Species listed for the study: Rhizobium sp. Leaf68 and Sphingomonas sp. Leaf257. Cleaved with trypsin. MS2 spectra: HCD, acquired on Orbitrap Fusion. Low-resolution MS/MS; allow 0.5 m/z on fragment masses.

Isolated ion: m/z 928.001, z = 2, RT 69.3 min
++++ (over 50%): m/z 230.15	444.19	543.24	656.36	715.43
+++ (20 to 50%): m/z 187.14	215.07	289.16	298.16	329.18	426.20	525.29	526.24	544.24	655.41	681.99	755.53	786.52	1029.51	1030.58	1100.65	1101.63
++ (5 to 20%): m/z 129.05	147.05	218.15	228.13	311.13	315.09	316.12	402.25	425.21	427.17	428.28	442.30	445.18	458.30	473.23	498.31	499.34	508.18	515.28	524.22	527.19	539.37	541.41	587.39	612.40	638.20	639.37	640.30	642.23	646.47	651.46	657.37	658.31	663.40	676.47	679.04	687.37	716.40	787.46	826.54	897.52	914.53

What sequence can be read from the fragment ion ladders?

Neutral mass 1853.987 Da (precursor m/z 928.001, 2+).

Starting from water plus a proton (19.018), the y series reads from the C-terminus:
y1 147.05: +128.03 = K/Q
y2 218.15: +71.10 = A
y3 289.16: +71.01 = A
y4 402.25: +113.09 = L/I
y5 473.23: +70.98 = A
y6 587.39: +114.16 = N
y? 715.43: +128.04 = perhaps K/Q, or A + G (order unknown)
y? 786.52: +71.09 = A
y? 914.53: +128.01 = K/Q
y? 1029.51: +114.98 = D
y? 1100.65: +71.14 = A
What is left from the last y ion to MH+: 754.34 = a gap, left open

The b series goes from the N-terminus, and its starting value is a proton (1.007):
b2 215.07: +214.06 = perhaps D + V, or L/I + T (order unknown)
b3 316.12: +101.05 = T
b4 444.19: +128.07 = K/Q
b5 543.24: +99.05 = V
b6 656.36: +113.12 = L/I
b7 755.53: +99.17 = V
b8 826.54: +71.01 = A

From these steps alone: {214.06}T(K/Q)VLVAD(K/Q)A{128.04}NALAA(K/Q). Mass does not tell L from I, so L stands for either.

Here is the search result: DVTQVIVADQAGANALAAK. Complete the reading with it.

214.06: DV, 214.095 by calculation
128.04: GA, 128.059 by calculation
Its calculated mass is 1853.985 Da, and the precursor gives 1853.987.

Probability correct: 0.99
Annotation:
ion	m/z
y1-H2O	129.05
y1	147.05
a2	187.14
b2	215.07
y2	218.15
y3	289.16
b3-H2O	298.16
b3	316.12
y4	402.25
b4-H2O	426.20
b4	444.19
b4 M+1	445.18
y5	473.23
a5 or y11++	515.28
b5-H2O	525.29
b5-NH3	526.24
b5-NH3 M+1	527.19
b5	543.24
b5 M+1	544.24
y6	587.39
b6	656.36
b6 M+1	657.37
y8	715.43
y8 M+1	716.40
b7	755.53
y9	786.52
y9 M+1	787.46
b8	826.54
y10	914.53
y11	1029.51
y12	1100.65
y12 M+1	1101.63